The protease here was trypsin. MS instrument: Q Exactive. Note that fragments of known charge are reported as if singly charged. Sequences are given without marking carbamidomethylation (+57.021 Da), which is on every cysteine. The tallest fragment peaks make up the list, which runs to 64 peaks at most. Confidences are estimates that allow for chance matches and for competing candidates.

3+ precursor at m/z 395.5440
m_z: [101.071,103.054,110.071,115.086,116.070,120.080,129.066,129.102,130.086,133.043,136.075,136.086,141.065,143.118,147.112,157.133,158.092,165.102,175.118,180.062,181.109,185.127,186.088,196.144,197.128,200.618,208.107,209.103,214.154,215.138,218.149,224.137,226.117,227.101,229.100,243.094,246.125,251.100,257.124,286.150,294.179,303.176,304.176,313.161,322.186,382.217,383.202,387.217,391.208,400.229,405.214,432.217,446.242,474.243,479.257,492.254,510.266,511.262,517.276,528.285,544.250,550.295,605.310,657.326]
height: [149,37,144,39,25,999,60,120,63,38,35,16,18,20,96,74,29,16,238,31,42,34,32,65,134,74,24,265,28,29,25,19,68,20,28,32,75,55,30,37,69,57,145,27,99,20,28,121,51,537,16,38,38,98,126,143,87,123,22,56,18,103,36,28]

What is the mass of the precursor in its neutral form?
Applying (m/z − 1.00728) × 3 yields 1183.610 Da.

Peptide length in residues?
The peptide has 10 residues.

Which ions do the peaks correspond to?
mz,ion
175.118,y(1)
303.176,y(2)
400.229,y(3)
200.618,y(3)²⁺
528.285,y(4)
432.217,y(7)²⁺
209.103,b(2)
322.186,b(3)
510.266,b(5)
158.092,y(1)-NH3
286.150,y(2)-NH3
382.217,y(3)-H2O
383.202,y(3)-NH3
511.262,y(4)-NH3
304.176,b(3)-H2O
391.208,b(4)-H2O
492.254,b(5)-H2O
181.109,a(2)
157.133,internal AI-CO
185.127,internal AI
226.117,internal QP
101.071,imm(Q)
110.071,imm(H)
120.080,imm(F)

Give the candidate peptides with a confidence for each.
HAISTFQPQR
Probability: 99%

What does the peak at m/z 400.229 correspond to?
The signal at m/z 400.229 is annotated y(3): the last 3 residues (PQR), charge 1+.

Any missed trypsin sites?
Zero missed sites.

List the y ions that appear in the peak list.
y1, y2, y3, y4 and y7.

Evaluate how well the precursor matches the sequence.
The calculated m/z is 395.5439, so the error is +0.3 ppm.